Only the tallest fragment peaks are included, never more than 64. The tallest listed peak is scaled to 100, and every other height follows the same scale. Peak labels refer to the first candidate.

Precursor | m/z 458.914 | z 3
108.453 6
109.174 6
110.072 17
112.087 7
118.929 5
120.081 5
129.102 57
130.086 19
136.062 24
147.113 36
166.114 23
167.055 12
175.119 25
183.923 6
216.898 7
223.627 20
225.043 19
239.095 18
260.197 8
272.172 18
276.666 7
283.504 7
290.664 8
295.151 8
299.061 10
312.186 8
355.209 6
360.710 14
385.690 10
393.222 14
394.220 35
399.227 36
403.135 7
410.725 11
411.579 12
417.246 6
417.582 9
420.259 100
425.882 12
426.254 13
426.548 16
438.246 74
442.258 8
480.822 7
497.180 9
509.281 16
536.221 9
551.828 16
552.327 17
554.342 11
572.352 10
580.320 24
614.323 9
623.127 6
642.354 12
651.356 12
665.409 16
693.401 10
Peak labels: nothing assigned
Suggested sequence: unassigned

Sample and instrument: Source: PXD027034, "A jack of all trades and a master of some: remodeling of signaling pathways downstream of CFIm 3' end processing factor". Sample source (organism): Homo sapiens. Experimental condition: material: cultured cells (cell line). Acquisition instrument: Q Exactive HF.